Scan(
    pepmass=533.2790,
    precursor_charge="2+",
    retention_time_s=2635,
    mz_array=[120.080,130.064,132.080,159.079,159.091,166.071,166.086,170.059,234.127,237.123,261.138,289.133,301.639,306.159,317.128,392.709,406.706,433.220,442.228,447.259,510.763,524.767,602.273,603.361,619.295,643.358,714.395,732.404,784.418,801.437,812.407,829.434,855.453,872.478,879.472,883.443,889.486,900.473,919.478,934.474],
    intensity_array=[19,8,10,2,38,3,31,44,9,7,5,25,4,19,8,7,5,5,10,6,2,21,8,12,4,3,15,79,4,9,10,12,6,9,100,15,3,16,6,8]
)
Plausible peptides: {"WFERPLAF": "secure"}
Modified residues: none | Elemental formula: C54H72N12O11 | Theoretical neutral mass: 1064.5444 Da | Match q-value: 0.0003 | Protein: Long-chain-fatty-acid--CoA ligase (FEAC_23600, A0A0D8FRX7) | Protein positions: 479-486 | Protein's organism: Ferrimicrobium acidiphilum | Neutral mass: 1064.543 Da | Termini: one end was not made by the enzyme
Fragment matches: immonium F (120.080), immonium W (159.091), y_1 (166.086), y_2 (237.123), b_4-NH3++ (301.639), a_2 (306.159), b_6-NH3++ (406.706), internal-FER (433.220), b_7-NH3++ (442.228), y_4 (447.259), parent-NH3++ (524.767), b_4-NH3 (602.273), y_5 (603.361), b_4 (619.295), y_6-H2O (714.395), y_6 (732.404), a_6 (801.437), b_6-NH3 (812.407), b_6 (829.434), a_7 (872.478), y_7 (879.472), b_7-NH3 (883.443), b_7 (900.473)

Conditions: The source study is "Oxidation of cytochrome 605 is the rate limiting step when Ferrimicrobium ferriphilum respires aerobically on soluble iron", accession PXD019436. Organism: Ferrimicrobium acidiphilum DSM 19497. Sample details: strain: DSM 19497; material: cells. Proteolysis was carried out with trypsin. These are HCD spectra acquired on Orbitrap Fusion.